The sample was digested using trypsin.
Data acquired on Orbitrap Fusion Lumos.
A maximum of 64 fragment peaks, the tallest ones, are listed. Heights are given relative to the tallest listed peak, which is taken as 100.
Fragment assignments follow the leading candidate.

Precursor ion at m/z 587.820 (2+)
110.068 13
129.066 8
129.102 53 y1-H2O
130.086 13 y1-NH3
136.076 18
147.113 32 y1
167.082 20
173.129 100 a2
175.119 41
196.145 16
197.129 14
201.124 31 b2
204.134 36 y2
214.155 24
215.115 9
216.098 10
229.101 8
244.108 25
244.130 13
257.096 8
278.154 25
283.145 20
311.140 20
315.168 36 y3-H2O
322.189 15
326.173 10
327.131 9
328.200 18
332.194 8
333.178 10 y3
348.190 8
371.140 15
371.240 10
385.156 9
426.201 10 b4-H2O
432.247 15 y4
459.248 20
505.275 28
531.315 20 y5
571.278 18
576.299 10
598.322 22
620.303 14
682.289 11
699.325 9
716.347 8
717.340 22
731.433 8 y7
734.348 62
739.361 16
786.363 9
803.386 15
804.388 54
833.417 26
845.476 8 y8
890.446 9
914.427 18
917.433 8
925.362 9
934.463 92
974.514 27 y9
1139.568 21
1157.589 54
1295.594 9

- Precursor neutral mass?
  Evaluating 2 × (m/z − 1.00728) gives 1173.625 Da.

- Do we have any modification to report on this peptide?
  No, there is none to report.

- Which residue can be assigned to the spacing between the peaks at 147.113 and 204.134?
  Gap of 57.021 observed, consistent with residue mass 57.021 for glycine (G).

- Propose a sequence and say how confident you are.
  TVENTVVVEGK (prob. 99%)
Probably co-isolated: QITVNDSSVGR, 2+, precursor 588.30. Ions: y1 175.119, y5 505.275, y6 620.303, y7 734.348, y8 833.417, y9 934.463